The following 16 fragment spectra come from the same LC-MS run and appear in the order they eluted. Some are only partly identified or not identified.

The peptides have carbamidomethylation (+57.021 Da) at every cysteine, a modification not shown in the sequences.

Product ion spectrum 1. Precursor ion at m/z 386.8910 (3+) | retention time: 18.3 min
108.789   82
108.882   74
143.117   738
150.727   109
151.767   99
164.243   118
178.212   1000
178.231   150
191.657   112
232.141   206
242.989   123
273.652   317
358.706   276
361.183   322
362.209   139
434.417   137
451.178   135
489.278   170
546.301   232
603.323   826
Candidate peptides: {"SVKQIK(gg)EGR": "95%", "SVK(gg)QIKEGR": "5%"}
The fragments leave the site open.
Mass error: -0.4 ppm
Backbone bonds with an ion: 4 of 8
Order not shown by the fragments: S1-Q4, G8-R9
Assigned peaks, assuming the first: y2 = 232.14, y5^2+ = 358.71, y3 = 361.18, y4 = 603.32

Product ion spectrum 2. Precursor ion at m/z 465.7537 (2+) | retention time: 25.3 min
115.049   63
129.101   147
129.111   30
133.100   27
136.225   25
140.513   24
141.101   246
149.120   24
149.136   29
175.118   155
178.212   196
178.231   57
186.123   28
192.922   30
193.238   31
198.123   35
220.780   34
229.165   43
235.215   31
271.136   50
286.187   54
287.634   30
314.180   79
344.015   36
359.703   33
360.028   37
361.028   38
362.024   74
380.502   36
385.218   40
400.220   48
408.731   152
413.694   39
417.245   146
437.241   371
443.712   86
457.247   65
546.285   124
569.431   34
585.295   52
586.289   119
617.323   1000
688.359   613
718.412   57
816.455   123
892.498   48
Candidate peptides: {"K(gg)AAELER": "99%"}
Mass error: -0.2 ppm
Backbone bonds with an ion: 5 of 6
Order not shown by the fragments: L5-E6
Assigned peaks: y1 = 175.12, a2 = 286.19, b2 = 314.18, b3 = 385.22, y3-17 = 400.22, y3 = 417.25, y4 = 546.29, y5 = 617.32, y6 = 688.36

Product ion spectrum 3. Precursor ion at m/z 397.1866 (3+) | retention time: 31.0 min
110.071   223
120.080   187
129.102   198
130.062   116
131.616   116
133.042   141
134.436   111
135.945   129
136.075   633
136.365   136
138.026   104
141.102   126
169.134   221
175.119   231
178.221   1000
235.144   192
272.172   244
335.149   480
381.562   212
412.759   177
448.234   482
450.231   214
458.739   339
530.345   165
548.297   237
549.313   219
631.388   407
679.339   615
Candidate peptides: {"KHSEEMICR": "90%"}
Mass error: +0.0 ppm
Backbone bonds with an ion: 3 of 8
Order not shown by the fragments: K1-M6
Assigned peaks: Imm-H = 110.07, Imm-C(cam) = 133.04, y1 = 175.12, y2 = 335.15, y3 = 448.23

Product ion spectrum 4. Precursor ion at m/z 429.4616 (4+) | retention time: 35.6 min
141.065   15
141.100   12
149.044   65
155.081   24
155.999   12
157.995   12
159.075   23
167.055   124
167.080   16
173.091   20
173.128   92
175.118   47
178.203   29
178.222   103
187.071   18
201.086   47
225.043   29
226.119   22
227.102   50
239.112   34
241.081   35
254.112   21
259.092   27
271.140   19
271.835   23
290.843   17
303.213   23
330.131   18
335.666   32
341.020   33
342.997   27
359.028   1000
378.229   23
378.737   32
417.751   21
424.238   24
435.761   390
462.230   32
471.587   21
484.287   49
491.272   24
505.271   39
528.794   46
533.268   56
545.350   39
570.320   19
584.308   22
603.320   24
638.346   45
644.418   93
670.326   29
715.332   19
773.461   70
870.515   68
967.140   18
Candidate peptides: {"EAAEEEGEPEVK(gg)KR": "95%", "EAAEEEGEPEVKK(gg)R": "5%"}
The fragments leave the site open.
Mass error: +0.2 ppm
Backbone bonds with an ion: 8 of 13
Order not shown by the fragments: E1-A2, A3-E6, G7-E8
Assigned peaks, assuming the first: a2 = 173.09, y1 = 175.12, b2 = 201.09, b3-18 = 254.11, y6^3+ = 290.84, y2 = 303.21, int(AEE) = 330.13, y5-18^2+ = 378.23, y6^2+ = 435.76, y7-18^2+ = 491.27, y8^2+ = 528.79, y3 = 545.35, y9-18^2+ = 584.31, y4 = 644.42, y5 = 773.46, y6 = 870.52

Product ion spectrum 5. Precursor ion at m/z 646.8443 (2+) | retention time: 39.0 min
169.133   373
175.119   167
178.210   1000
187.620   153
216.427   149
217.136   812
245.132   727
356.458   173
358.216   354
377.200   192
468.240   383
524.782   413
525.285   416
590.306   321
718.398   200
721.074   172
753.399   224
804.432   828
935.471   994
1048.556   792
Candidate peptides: {"LMLMSGKK(gg)DR": "55%", "LMLMSGK(gg)KDR": "45%"}
The fragments leave the site open.
Assigned peaks, assuming the first: y1 = 175.12, a2 = 217.14, b2 = 245.13, b3 = 358.22, y7^2+ = 468.24, y8^2+ = 524.78, y8^2+ M+1 = 525.29, y9^2+ = 590.31, y6 = 804.43, y7 = 935.47, y8 = 1048.56

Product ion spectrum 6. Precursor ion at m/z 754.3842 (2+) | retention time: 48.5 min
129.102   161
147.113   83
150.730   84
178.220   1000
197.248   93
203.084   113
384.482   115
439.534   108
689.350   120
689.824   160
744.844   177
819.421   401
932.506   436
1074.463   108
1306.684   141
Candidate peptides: {"AMMK(gg)LTNSAEVAK": "90%"}
Mass error: +0.3 ppm
Backbone bonds with an ion: 4 of 12
Order not shown by the fragments: A1-M2, M3-K4, T6-A12
Assigned peaks: y1-18 = 129.10, y1 = 147.11, b2 = 203.08, b5 = 689.35, y8 = 819.42, y9 = 932.51

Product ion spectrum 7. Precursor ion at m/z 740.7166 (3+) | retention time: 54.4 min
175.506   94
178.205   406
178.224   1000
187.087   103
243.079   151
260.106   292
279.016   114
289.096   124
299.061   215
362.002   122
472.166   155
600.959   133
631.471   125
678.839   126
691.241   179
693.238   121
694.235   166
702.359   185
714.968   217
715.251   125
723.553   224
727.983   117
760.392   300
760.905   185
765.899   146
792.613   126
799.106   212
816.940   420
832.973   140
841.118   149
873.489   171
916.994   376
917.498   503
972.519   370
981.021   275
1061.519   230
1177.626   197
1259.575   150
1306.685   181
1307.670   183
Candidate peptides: {"VCQSLINVEGKMHQHVVK(gg)": "90%"}
Mass error: -1.1 ppm
Backbone bonds with an ion: 7 of 17
Order not shown by the fragments: V1-C2, N7-V8, G10-K18
Assigned peaks: b2 = 260.11, y12^2+ = 760.39, y13^2+ = 816.94, y14^2+ = 873.49, y15^2+ = 916.99, y15^2+ M+1 = 917.50, y16-17^2+ = 972.52, y16^2+ = 981.02, y9 = 1177.63, y10 = 1306.69

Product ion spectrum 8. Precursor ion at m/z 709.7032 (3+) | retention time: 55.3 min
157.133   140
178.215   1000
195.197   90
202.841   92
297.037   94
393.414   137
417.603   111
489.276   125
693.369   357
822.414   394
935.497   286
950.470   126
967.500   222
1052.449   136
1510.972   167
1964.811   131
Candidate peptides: {"TQLAHGSPTGK(gg)IEGFTNVR": "90%"}
Mass error: +0.4 ppm
Backbone bonds with an ion: 5 of 18
Order not shown by the fragments: T1-G10, G14-F15, T16-R19
Assigned peaks: y4 = 489.28, y6 = 693.37, y7 = 822.41, y8 = 935.50, b10 = 950.47

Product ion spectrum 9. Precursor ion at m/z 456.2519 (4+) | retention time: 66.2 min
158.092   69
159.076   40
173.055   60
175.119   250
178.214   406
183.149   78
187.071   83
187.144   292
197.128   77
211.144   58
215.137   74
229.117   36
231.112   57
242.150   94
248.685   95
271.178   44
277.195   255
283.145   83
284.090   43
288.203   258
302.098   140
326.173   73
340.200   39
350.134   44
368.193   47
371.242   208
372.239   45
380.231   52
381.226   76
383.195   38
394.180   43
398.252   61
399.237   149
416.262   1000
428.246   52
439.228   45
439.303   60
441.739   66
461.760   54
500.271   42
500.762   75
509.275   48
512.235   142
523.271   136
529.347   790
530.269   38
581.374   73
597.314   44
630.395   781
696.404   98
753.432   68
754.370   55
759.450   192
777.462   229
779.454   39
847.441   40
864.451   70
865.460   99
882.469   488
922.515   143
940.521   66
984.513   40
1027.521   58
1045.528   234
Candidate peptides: {"KK(gg)PLDGEYFTLQIR": "70%", "K(gg)KPLDGEYFTLQIR": "30%"}
The fragments leave the site open.
Assigned peaks, assuming the first: y1-17 = 158.09, int(GE-28) = 159.08, int(DG) = 173.06, y1 = 175.12, int(PL-28) = 183.15, int(GE) = 187.07, int(TL-28) = 187.14, int(TL-18) = 197.13, int(PL) = 211.14, int(TL) = 215.14, int(LD) = 229.12, int(LQ) = 242.15, y2-17 = 271.18, int(DGE-18) = 284.09, y2 = 288.20, int(DGE) = 302.10, int(PLD) = 326.17, int(K(gg)P) = 340.20, int(GEY) = 350.13, b2 = 371.24, y6-18^2+ = 380.23, int(PLDG) = 383.20, y3-18 = 398.25, y3-17 = 399.24, y3 = 416.26, b7^2+ = 441.74, y7-18^2+ = 461.76, int(PLDGE) = 512.24, b8^2+ = 523.27, y4 = 529.35, b4 = 581.37, y5 = 630.40, b5 = 696.40, b6 = 753.43, y6-18 = 759.45, y6 = 777.46, y13^2+ = 847.44, b7-18 = 864.45, b7 = 882.47, y7-18 = 922.52, y7 = 940.52, b8-18 = 1027.52, b8 = 1045.53

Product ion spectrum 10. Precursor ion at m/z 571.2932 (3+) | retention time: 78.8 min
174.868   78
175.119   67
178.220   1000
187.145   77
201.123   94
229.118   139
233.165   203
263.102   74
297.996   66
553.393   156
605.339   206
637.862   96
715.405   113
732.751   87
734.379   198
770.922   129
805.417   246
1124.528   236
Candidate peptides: {"LFDLVDGFAESTK(gg)R": "90%"}
Mass error: +0.0 ppm
Backbone bonds with an ion: 5 of 13
Order not shown by the fragments: L1-V5, D6-F8, S11-K13
Assigned peaks: y1 = 175.12, a2 = 233.17, y4 = 605.34, y5 = 734.38, y6 = 805.42, y9 = 1124.53

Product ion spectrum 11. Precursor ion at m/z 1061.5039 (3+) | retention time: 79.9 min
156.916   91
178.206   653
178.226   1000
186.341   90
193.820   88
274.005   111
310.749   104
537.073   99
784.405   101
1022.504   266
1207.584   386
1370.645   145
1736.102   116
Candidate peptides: {"K(gg)VEPWKEQFFESYYGQSSGLSLEDSK": "30%", "KVEPWK(gg)EQFFESYYGQSSGLSLEDSK": "25%", "anything else": "45%"}
The fragments leave the site open.
Assigned peaks, assuming the first: y10 = 1022.50, y12 = 1207.58, y13 = 1370.65

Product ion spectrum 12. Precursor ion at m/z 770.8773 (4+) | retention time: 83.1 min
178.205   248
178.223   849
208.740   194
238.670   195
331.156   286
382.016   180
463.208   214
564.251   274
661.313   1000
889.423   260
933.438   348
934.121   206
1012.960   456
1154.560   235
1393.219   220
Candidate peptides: {"LGIPQK(gg)SLSCSEEFKELMDLPTCGAR": "30%", "LGIPQKSLSCSEEFK(gg)ELMDLPTCGAR": "30%", "anything else": "40%"}
The fragments leave the site open.
Assigned peaks, assuming the first: y6^2+ = 331.16, y4 = 463.21, y5 = 564.25, y6 = 661.31, y8 = 889.42, y16-17^2+ = 933.44, y17-18^2+ = 1012.96

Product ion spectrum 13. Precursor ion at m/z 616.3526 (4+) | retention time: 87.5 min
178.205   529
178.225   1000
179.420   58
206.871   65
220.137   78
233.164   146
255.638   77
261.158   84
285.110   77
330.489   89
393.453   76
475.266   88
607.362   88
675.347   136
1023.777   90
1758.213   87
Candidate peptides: {"FILDNLK(gg)PHLVAALKEAAQTR": "30%", "FILDNLKPHLVAALK(gg)EAAQTR": "30%", "anything else": "40%"}
The fragments leave the site open.
Assigned peaks, assuming the first: a2 = 233.16, b2 = 261.16, y4 = 475.27, y6 = 675.35

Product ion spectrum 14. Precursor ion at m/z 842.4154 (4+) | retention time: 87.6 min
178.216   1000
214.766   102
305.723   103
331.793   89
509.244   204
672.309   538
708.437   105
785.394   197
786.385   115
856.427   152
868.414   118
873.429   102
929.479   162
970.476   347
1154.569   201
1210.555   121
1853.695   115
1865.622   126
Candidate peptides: {"AK(gg)DYENAIKFYSQAIELNPSNAIYYGNR": "30%", "AKDYENAIK(gg)FYSQAIELNPSNAIYYGNR": "25%", "anything else": "45%"}
The fragments leave the site open.
Assigned peaks, assuming the first: y4 = 509.24, y5 = 672.31, y6 = 785.39, y7 = 856.43, y8 = 970.48, y10 = 1154.57

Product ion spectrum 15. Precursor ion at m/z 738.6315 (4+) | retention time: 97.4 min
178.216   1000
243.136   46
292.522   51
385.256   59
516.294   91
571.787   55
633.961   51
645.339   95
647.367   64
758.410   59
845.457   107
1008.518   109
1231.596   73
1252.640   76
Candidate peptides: {"KIYEIYSDFALK(gg)NPFYSLEMPIR": "50%", "K(gg)IYEIYSDFALKNPFYSLEMPIR": "40%"}
The fragments leave the site open.
Assigned peaks, assuming the first: y3 = 385.26, y4 = 516.29, y5 = 645.34, y7 = 845.46, y8 = 1008.52, y10 = 1252.64

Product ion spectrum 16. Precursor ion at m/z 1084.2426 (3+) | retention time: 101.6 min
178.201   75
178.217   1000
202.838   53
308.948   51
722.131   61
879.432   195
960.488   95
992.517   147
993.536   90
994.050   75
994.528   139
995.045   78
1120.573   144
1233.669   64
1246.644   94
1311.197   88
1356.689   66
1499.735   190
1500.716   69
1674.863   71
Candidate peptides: {"QLFK(gg)ELYIDPSKVDNLLQLGFTAQEAR": "45%", "QLFKELYIDPSK(gg)VDNLLQLGFTAQEAR": "15%", "anything else": "40%"}
The fragments leave the site open.
Assigned peaks, assuming the first: y8 = 879.43, y9 = 992.52, y18^2+ = 994.05, y10 = 1120.57, y11 = 1233.67, b9-18 = 1246.64, y15 = 1674.86

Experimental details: The biological source of the sample is Homo sapiens. Digest: trypsin. Note that the data were acquired on Orbitrap Fusion Lumos with HCD fragmentation.